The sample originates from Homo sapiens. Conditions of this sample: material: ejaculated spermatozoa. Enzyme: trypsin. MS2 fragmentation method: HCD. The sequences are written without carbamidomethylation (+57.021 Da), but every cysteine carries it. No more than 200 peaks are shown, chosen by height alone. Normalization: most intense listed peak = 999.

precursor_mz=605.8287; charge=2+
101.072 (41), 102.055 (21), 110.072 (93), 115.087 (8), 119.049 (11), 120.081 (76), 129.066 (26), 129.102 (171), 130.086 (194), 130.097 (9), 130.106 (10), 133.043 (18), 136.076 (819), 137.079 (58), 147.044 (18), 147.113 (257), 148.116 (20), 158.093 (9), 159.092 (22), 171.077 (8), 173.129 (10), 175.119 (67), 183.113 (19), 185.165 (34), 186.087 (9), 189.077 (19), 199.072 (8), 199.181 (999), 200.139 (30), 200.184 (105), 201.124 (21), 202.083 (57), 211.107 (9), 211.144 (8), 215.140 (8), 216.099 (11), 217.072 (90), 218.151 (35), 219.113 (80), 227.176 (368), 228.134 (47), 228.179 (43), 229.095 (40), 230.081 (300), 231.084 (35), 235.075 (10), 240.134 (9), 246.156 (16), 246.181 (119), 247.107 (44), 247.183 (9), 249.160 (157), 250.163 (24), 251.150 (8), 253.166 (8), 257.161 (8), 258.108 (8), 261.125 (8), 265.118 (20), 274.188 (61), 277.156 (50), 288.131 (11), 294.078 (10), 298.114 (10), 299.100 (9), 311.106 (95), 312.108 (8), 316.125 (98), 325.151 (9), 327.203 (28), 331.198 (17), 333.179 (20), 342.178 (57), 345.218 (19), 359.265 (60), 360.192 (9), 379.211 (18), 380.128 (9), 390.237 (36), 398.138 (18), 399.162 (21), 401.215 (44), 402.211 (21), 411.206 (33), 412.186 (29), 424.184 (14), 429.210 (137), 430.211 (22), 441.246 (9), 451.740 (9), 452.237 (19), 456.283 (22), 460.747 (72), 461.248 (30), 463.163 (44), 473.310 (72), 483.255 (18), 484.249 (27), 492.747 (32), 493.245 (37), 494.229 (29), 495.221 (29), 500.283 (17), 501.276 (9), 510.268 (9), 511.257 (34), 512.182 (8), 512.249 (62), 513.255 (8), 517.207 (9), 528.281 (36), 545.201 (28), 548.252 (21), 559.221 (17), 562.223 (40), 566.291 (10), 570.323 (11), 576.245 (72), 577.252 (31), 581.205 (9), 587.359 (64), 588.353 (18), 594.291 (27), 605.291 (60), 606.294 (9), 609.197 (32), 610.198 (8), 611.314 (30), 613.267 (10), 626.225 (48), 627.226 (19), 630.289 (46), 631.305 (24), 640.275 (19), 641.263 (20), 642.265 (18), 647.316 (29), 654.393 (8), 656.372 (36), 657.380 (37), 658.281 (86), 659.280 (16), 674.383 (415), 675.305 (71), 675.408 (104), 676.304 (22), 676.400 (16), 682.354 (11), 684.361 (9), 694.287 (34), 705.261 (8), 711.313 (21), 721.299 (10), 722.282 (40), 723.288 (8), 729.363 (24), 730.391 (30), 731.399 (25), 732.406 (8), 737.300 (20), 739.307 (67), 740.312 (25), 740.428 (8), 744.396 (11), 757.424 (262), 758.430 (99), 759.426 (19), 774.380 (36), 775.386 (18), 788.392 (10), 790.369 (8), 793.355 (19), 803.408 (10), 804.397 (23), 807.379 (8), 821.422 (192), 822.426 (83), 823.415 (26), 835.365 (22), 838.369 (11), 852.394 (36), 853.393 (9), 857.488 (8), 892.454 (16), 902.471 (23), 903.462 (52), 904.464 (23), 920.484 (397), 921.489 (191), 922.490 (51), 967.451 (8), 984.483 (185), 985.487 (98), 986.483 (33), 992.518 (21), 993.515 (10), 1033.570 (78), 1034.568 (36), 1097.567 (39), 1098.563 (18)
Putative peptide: ILYM(ox)SNNLVK (prob. 99%)
Elemental formula: C54H91N13O16S
Share of listed intensity explained: 66%
Protein: Dynein axonemal light chain 1 (DNAL1, Q4LDG9)
Position in protein: 119-128
Organism: Homo sapiens
Precursor neutral mass: 1209.643 Da
Residues the ladder does not order: S5-N6
Fragment matches: 129.102 y1-18, 130.086 y1-17, 130.106 y1-18 isotope, 136.076 Y immonium, 137.079 Y immonium isotope, 147.113 y1, 148.116 y1 isotope, 199.181 a2, 200.139 internal NL-28, 200.184 a2 isotope, 202.083 internal SN, 227.176 b2, 228.134 internal NL, 228.179 b2 isotope, 229.095 internal NN, 235.075 internal M(ox)S, 246.181 y2, 247.183 y2 isotope, 249.160 internal LY-28, 250.163 internal LY-28 isotope, 277.156 internal LY, 298.114 internal SNN-18, 311.106 internal YM(ox), 312.108 internal YM(ox) isotope, 316.125 internal SNN, 327.203 internal NLV, 342.178 internal NNL, 359.265 y3, 380.128 internal YM(ox)S-18, 390.237 b3, 398.138 internal YM(ox)S, 402.211 y7-18^2, 429.210 internal SNNL, 430.211 internal SNNL isotope, 441.246 internal NNLV, 456.283 y4-17, 460.747 y8-64^2, 461.248 y8-64^2 isotope, 463.163 internal M(ox)SNN, 473.310 y4, 492.747 y8^2, 493.245 y8^2 isotope, 512.182 internal YM(ox)SN, 570.323 y5-17, 656.372 y6-18, 674.383 y6, 757.424 y7-64, 758.430 y7-64 isotope, 759.426 y7-64 2nd isotope, 788.392 b7-64, 803.408 y7-18, 804.397 y7-17, 821.422 y7, 822.426 y7 isotope, 835.365 b7-17, 852.394 b7, 853.393 b7 isotope, 920.484 y8-64, 921.489 y8-64 isotope, 922.490 y8-64 2nd isotope, 967.451 y8-17, 984.483 y8, 985.487 y8 isotope, 986.483 y8 2nd isotope, 1033.570 y9-64, 1034.568 y9-64 isotope, 1097.567 y9, 1098.563 y9 isotope